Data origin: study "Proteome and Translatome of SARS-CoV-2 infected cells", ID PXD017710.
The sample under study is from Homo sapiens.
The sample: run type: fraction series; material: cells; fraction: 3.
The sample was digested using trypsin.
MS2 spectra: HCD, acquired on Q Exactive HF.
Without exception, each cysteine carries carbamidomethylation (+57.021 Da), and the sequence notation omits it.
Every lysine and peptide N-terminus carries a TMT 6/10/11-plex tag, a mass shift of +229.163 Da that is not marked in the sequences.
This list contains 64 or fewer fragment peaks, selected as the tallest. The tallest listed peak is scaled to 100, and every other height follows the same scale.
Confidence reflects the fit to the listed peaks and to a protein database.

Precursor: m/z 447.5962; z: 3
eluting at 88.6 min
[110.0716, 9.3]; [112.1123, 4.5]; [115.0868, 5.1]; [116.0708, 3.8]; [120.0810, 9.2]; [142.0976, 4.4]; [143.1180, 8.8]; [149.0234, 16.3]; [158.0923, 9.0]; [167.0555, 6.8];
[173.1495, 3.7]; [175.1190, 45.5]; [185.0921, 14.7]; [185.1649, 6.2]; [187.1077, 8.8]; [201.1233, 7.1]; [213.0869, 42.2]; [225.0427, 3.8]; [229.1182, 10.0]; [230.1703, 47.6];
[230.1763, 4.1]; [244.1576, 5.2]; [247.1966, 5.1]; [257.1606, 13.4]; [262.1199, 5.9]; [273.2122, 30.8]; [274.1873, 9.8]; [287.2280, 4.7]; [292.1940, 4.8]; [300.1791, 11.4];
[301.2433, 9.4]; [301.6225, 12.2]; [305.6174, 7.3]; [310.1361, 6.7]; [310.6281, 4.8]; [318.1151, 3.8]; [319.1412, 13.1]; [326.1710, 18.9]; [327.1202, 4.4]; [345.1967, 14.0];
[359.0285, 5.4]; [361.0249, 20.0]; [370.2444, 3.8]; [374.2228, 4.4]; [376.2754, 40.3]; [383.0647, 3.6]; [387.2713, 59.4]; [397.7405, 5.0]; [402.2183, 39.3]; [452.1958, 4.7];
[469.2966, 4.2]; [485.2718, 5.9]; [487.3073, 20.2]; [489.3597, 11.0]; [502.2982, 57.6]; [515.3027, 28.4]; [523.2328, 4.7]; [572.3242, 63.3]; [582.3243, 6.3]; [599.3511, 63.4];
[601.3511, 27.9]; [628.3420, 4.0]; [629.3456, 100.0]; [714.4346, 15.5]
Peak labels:
m/z 158.0923: y1-NH3
m/z 175.1190: y1
m/z 185.0921: PD-CO internal
m/z 201.1233: DI-CO internal
m/z 213.0869: PD internal
m/z 229.1182: DI internal
m/z 230.1703: cleaved tag
m/z 257.1606: y2-NH3
m/z 274.1873: y2
m/z 300.1791: y5++
m/z 326.1710: LPD internal
m/z 345.1967: b1
m/z 370.2444: y3-NH3
m/z 374.2228: a2
m/z 387.2713: y3
m/z 402.2183: b2
m/z 485.2718: y4-NH3
m/z 487.3073: a3
m/z 502.2982: y4
m/z 515.3027: b3
m/z 572.3242: b4
m/z 582.3243: y5-NH3
m/z 599.3511: y5
m/z 601.3511: a5
m/z 629.3456: b5
Putative peptide: DGLGGLPDIVR (99%)
Modifications: only the fixed ones; Chemical formula: C56[13C]4H102N15[15N]O18; Monoisotopic mass: 1339.7663 Da; Precursor mass error: +0.4 ppm; Share of listed intensity explained: 69%; Backbone bonds with an ion: 10 of 10; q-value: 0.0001; Source protein: Ubiquitin carboxyl-terminal hydrolase 5 (USP5, P45974); Protein positions: 134-144; Observed mass: 1339.767 Da; Order taken from the database: none